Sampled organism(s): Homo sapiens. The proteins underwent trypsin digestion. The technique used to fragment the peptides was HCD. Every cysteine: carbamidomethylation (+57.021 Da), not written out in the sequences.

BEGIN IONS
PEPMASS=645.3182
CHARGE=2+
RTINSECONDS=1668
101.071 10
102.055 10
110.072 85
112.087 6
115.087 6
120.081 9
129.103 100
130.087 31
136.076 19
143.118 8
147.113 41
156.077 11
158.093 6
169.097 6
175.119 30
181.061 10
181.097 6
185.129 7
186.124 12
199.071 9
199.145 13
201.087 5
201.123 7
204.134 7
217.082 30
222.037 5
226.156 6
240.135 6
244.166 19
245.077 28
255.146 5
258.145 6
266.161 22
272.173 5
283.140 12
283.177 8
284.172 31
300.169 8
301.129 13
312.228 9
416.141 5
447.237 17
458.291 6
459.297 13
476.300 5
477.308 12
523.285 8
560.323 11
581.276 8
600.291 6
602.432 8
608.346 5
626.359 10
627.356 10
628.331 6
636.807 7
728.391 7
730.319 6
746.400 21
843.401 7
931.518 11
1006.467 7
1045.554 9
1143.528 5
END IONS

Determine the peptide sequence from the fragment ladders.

With m/z 645.3182 and charge 2+, the precursor has a neutral mass of 1288.622 Da.

In the y series, reading runs from the C-terminus and begins at water plus a proton (19.018):
y1 147.113: +128.095 = K
y2 284.172: +137.059 = H
y3 447.237: +163.065 = Y
y4 560.323: +113.086 = L/I
y5 746.400: +186.077 = W
y7 931.518: +185.118 = a gap that fits G + K (order open)
y8 1045.554: +114.036 = N
Gap from the last y ion to MH+: 244.08 = a gap that fits D + E, or M(+15.99) + P (order open)

b series, read from the N-terminus, beginning at a proton (1.007):
b2 245.077: +244.070 = a gap that fits D + E, or M(+15.99) + P (order open)
b4 416.141: +171.064 = a gap that fits G + N (order open)
b6 730.319: +314.178 = a gap that fits K + W (order open)
b7 843.401: +113.082 = L/I
b8 1006.467: +163.066 = Y
b9 1143.528: +137.061 = H
Gap between the last b ion and the whole peptide (MH+, less water): 128.09 = K

b 416.141 plus y 931.518 differs from the neutral mass plus two protons by 57.02 = G
b 416.141 plus y 746.400 differs from the neutral mass plus two protons by 128.10 = K

Reading, N- to C-terminus: <244.070>NGKWLYHK (unresolved stretches are given as masses). L is written for L/I.

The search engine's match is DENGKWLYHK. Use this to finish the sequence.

244.070 = DE (calculated 244.070)
Calculated mass 1288.620 Da; observed 1288.622 Da.

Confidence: very high
Peak annotations: y1-H2O at 129.103 | imm. H at 110.072 | y1 at 147.113 | y1-NH3 at 130.087 | y2 at 284.172 | a2 at 217.082 | b2 at 245.077 | y2-H2O at 266.161 | y5 at 746.400 | imm. Y at 136.076 | y3 at 447.237 | YH internal at 301.129 | GK internal at 186.124 | y4 at 560.323 | y7 at 931.518 | imm. E at 102.055 | y8 at 1045.554 | y8^2 at 523.285 | WL internal at 300.169 | b7 at 843.401 | b8 at 1006.467 | prec-NH3^2 at 636.807 | b6 at 730.319 | WLYH internal at 600.291 | b4 at 416.141 | b9 at 1143.528